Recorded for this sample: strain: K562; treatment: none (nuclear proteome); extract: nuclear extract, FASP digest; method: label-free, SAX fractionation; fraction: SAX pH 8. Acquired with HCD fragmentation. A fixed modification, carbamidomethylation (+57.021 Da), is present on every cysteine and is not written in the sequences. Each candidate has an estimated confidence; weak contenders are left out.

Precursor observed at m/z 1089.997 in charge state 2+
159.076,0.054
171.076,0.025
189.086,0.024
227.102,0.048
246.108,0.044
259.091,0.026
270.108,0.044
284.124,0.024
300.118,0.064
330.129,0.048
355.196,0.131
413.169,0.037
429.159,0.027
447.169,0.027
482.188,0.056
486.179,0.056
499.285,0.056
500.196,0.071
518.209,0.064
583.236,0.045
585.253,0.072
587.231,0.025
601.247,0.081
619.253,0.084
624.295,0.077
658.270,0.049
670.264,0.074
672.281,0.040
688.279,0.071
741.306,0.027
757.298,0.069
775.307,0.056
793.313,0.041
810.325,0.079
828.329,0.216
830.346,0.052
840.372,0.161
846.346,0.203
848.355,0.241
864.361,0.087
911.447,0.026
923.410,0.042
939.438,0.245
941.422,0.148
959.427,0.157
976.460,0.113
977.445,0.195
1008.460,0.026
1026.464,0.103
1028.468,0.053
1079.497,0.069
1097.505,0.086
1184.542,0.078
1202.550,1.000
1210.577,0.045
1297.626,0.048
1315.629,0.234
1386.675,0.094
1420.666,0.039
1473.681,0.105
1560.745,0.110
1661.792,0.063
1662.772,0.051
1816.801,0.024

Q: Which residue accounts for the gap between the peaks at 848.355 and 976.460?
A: Observed difference: 128.105. Matching residue: lysine (K). Residue mass: 128.095.

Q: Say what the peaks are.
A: [(848.355, "y9+"), (976.460, "y10+ +K"), (1202.550, "y12+ +PE"), (1315.629, "y13+ +L"), (1386.675, "y14+ +A"), (1473.681, "y15+ +S"), (1560.745, "y16+ +S"), (1661.792, "y17+ +T"), (189.086, "b2+ +ST"), (447.169, "b4+ +EE"), (518.209, "b5+ +A"), (619.253, "b6+ +T"), (793.313, "b8+ +SS"), (864.361, "b9+ +A"), (977.445, "b10+ +L"), (1816.801, "b18+"), (159.076, "y2-H2O+"), (246.108, "y3-H2O+"), (830.346, "y9-H2O+"), (1184.542, "y12-H2O+"), (1297.626, "y13-H2O+"), (171.076, "b2-H2O+"), (300.118, "b3-H2O+"), (429.159, "b4-H2O+"), (500.196, "b5-H2O+"), (601.247, "b6-H2O+"), (688.279, "b7-H2O+"), (775.307, "b8-H2O+"), (846.346, "b9-H2O+"), (959.427, "b10-H2O+"), (1028.468, "b21-H2O++"), (227.102, "internal PE"), (259.091, "internal EE"), (270.108, "internal PGD"), (330.129, "internal EEA"), (355.196, "internal PEK"), (486.179, "internal PGDSE"), (585.253, "internal PGDSEV"), (624.295, "internal PEKPGD")]

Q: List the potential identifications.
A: STEEATSSALPEKPGDSEVSAS [firm, 99%]

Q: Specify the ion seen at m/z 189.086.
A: m/z 189.086: b2+, the first 2 residues (ST), charge 1+.

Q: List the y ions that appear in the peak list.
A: y9, y10, y12, y13, y14, y15, y16 and y17.

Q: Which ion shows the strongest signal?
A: The m/z 1202.550 peak is y12+, meaning the last 12 residues (PEKPGDSEVSAS), charge 1+.